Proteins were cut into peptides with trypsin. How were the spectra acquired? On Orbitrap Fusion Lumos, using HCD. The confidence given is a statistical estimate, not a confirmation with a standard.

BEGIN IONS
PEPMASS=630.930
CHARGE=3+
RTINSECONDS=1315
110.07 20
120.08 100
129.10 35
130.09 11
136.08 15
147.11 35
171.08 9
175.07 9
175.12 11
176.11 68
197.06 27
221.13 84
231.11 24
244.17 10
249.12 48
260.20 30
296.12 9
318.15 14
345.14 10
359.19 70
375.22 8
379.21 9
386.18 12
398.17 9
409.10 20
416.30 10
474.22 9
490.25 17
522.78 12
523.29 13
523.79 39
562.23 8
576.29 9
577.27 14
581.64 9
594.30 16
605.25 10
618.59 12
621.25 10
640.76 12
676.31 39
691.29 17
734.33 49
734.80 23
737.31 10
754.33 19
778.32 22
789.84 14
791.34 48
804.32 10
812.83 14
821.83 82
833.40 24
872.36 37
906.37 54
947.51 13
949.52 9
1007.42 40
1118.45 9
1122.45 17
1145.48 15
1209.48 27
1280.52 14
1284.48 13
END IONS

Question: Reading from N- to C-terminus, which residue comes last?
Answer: The residue is lysine (K).

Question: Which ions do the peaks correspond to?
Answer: y1 +K at 147.11; y3 +PD at 359.19; y4 +D at 474.22; y5 +M[Oxidation] at 621.25; y7 +NH at 872.36; y9 +SY at 1122.45; y10 +S at 1209.48; y10++ at 605.25; y11 +A at 1280.52; y11++ at 640.76; y12++ +T at 691.29; y13++ +S at 734.80; y14++ +S at 778.32; y15++ +S at 821.83; b2 +FT at 249.12; y1-H2O at 129.10; y1-NH3 at 130.09; y10-CH4SO at 1145.48; y15-CH4SO++ at 789.84; y15-H2O++ at 812.83; b2-H2O at 231.11; b3-H2O at 318.15; a2 at 221.13; int. SS at 175.07; Imm-H at 110.07; Imm-F at 120.08; Imm-Y at 136.08

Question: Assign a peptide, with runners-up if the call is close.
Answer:
1. FTSSSTASSYNHM[Oxidation]DPDK (confidence 0.99)
Further peaks fit a co-eluting peptide: QLHQSC[Carbamidomethyl]QTDDGEDDLK/3 at m/z 630.27, with y2 at 260.20; y3 at 375.22; b3 at 379.21; y4 at 490.25; b5 at 594.30; y6 at 676.31; b6 at 754.33; y7 at 791.34; y8 at 906.37; y9 at 1007.42